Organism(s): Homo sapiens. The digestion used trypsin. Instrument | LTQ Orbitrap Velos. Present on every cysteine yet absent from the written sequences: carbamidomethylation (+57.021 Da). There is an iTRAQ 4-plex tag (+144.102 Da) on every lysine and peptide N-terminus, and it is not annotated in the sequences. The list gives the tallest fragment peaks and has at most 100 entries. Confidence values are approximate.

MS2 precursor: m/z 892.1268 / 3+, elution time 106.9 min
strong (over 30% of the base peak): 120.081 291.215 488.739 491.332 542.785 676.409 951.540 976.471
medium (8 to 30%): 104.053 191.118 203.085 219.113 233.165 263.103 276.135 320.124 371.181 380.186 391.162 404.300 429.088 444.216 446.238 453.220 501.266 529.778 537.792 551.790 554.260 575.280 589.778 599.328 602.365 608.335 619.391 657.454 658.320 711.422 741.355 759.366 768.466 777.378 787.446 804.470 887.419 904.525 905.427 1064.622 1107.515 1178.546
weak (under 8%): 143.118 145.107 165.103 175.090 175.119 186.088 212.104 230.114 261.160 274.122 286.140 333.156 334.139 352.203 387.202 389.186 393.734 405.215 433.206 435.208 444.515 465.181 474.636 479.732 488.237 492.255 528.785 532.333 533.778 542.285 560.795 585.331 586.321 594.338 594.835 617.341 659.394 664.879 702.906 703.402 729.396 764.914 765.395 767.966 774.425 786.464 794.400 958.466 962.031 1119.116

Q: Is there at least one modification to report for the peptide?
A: No, there is none to report.

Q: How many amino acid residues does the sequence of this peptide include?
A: Length: 22 residues.

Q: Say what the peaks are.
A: 291.215: y1; 404.300: y2; 491.332: y3; 619.391: y4; 676.409: y5; 804.470: y6; 951.540: y7; 1064.622: y8; 446.238: b3; 575.280: b4; 777.378: b6; 905.427: b7; 976.471: b8; 1107.515: b9; 1178.546: b10; 602.365: y4-NH3; 786.464: y6-H2O; 787.446: y6-NH3; 393.734: y6-H2O^2; 658.320: b5-H2O; 759.366: b6-H2O; 887.419: b7-H2O; 958.466: b8-H2O; 175.090: int. AM-CO; 186.088: int. QG; 191.118: int. AF-CO; 203.085: int. AM; 212.104: int. TQ-H2O; 219.113: int. AF; 230.114: int. TQ; 233.165: int. IF-CO; 261.160: int. IF; 263.103: int. FD; 274.122: int. AMA; 276.135: int. FQ; 286.140: int. DGI; 320.124: int. FDG; 333.156: int. FQG; 334.139: int. AFD; 391.162: int. AFDG; 433.206: int. FDGI; 465.181: int. MAFD; 104.053: Imm-M; 120.081: Imm-F

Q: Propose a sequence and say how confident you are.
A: SVDETTQAMAFDGIIFQGQSLK
Estimated probability: 0.99
Competing matches: none close

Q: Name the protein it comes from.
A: Splicing factor U2AF 65 kDa subunit (U2AF2, P26368), residues 204 to 225.

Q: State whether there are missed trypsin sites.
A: The peptide contains none.

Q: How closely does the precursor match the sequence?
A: From the calculated m/z, 892.1261, an error of +0.8 ppm follows.